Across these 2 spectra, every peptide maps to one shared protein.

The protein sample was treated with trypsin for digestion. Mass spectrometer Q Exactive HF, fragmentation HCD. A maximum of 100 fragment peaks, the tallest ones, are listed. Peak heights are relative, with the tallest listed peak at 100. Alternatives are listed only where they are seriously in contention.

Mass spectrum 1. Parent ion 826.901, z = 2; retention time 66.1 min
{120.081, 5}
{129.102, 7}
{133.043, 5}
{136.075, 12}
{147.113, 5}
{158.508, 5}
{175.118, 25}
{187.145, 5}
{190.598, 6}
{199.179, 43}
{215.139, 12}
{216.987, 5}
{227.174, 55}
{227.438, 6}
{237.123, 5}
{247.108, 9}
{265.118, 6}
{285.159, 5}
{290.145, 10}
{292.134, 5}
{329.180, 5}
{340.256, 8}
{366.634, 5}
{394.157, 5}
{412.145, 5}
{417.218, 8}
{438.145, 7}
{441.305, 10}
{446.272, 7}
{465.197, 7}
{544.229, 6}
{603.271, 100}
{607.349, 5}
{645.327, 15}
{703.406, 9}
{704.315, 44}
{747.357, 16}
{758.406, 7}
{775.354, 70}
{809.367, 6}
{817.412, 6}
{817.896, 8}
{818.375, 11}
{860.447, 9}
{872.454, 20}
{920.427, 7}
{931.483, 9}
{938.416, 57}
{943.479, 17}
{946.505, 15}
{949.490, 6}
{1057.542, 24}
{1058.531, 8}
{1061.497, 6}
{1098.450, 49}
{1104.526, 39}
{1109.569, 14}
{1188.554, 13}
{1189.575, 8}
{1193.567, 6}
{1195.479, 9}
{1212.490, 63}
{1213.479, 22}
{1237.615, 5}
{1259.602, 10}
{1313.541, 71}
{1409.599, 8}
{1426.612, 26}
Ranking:
* LLLTNC[+57.0215]YATPSEDR	99%
Interpreted peaks: 133.043 (imm. C(cam)), 136.075 (imm. Y), 175.118 (y1), 187.145 (internal LT-CO), 199.179 (a2), 215.139 (internal LT), 227.174 (b2), 290.145 (y2), 329.180 (internal LTN), 340.256 (b3), 438.145 (internal NC[+57.0215]Y), 441.305 (b4), 603.271 (y5), 704.315 (y6), 775.354 (y7), 817.896 (precursor-H2O++), 818.375 (precursor-NH3++), 938.416 (y8), 1098.450 (y9), 1212.490 (y10), 1313.541 (y11), 1409.599 (y12-NH3), 1426.612 (y12)

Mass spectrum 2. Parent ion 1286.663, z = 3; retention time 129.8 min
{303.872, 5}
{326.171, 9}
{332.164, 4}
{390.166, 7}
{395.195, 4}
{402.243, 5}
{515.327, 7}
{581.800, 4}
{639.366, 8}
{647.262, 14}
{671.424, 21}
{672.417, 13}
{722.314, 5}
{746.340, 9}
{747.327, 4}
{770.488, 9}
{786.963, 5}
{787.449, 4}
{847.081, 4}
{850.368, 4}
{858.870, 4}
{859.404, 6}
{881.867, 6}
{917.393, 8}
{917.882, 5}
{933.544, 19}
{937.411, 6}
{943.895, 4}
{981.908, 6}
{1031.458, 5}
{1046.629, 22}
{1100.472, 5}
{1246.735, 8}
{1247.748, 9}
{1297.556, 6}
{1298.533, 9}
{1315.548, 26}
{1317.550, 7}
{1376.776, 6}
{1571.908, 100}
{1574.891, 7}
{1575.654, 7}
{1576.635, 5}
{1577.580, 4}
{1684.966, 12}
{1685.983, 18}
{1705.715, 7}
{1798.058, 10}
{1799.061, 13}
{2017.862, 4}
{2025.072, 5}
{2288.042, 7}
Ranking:
* M[+15.9949]ALFQDQSYTNPYEGAEVLLPVESILYVGVLLNR	99%
Interpreted peaks: 326.171 (internal PVE), 332.164 (b3), 390.166 (internal PYE), 402.243 (y3), 515.327 (y4), 639.366 (internal PVESIL), 647.262 (internal PYEGAE), 671.424 (y6), 722.314 (b6), 770.488 (y7), 850.368 (b7), 933.544 (y8), 937.411 (b8), 1046.629 (y9), 1100.472 (b9), 1246.735 (y11), 1247.748 (y11 isotope), 1297.556 (b11-H2O), 1298.533 (b11-NH3), 1315.548 (b11), 1571.908 (y14), 1575.654 (b13), 1684.966 (y15), 1685.983 (y15 isotope), 1798.058 (y16), 1799.061 (y16 isotope)

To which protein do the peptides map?
Pancreatic secretory granule membrane major glycoprotein GP2 (Gp2, Q9D733, Mus musculus).

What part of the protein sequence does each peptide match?
MALFQDQSYTNPYEGAEVLLPVESILYVGVLLNR (349-382), LLLTNCYATPSEDR (390-403).

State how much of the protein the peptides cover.
The peptides include 48 of the 531 residues of the protein (9%).